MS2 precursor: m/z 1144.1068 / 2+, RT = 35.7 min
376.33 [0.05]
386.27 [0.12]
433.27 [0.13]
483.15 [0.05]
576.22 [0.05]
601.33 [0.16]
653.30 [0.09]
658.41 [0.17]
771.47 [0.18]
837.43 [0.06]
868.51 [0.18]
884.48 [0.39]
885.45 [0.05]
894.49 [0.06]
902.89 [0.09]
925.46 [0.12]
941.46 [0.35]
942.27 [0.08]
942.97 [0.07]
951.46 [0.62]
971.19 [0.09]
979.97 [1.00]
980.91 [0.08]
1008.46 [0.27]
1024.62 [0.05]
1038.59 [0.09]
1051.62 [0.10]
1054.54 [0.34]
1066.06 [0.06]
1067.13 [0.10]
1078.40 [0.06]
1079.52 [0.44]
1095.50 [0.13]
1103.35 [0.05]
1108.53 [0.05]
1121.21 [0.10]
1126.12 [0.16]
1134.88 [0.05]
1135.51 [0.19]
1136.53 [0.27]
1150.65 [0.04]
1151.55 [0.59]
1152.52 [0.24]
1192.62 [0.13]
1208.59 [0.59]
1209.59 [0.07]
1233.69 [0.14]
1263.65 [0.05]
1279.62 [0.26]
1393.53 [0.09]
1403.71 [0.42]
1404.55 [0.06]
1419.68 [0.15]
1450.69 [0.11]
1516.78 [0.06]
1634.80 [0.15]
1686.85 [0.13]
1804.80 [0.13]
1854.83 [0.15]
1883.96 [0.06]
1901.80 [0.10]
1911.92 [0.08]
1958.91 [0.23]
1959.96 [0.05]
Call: [TMT6plex]-VGPP[Oxidation]GPSGNAGPP[Oxidation]GP[Oxidation]P[Oxidation]GPAGK[TMT6plex]
ID confidence: 55%
Other contenders: [TMT6plex]-VGPP[Oxidation]GPSGNAGP[Oxidation]P[Oxidation]GPP[Oxidation]GPAGK[TMT6plex] (20%); anything else (25%)
The doubt is over which residue is modified.
Annotated peaks (best match): [(376.33, "y1"), (386.27, "b2"), (433.27, "y2"), (483.15, "b3"), (576.22, "y10^2"), (601.33, "y4"), (653.30, "b5"), (658.41, "y5"), (771.47, "y6"), (837.43, "b7"), (884.48, "y7"), (885.45, "y7 M+1"), (894.49, "b8"), (902.89, "y18^2"), (941.46, "y8"), (942.27, "y8 M+1"), (951.46, "y19^2"), (979.97, "y20^2"), (1008.46, "b9"), (1054.54, "y9"), (1079.52, "b10"), (1108.53, "a11"), (1136.53, "b11"), (1151.55, "y10"), (1152.52, "y10 M+1"), (1208.59, "y11"), (1209.59, "y11 M+1"), (1233.69, "b12"), (1279.62, "y12"), (1393.53, "y13"), (1403.71, "b14"), (1404.55, "b14 M+1"), (1450.69, "y14"), (1516.78, "b15"), (1634.80, "y16"), (1686.85, "b17"), (1804.80, "y18"), (1854.83, "b19"), (1901.80, "y19"), (1911.92, "b20"), (1958.91, "y20"), (1959.96, "y20 M+1")]

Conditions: The biological material was derived from Homo sapiens. Brain capillaries lysed in DDM buffer, sonicated, reduced/alkylated, TCA-precipitated, LysC/trypsin digested, TMT 10-plex labelled, pooled, high-pH reversed-phase fractionated into 8 fractions; LC-MS2/MS3 on Orbitrap Fusion. Protease for the digest: trypsin. How were the spectra acquired? On Orbitrap Fusion, using CID. Fragment tolerance: 0.5 m/z.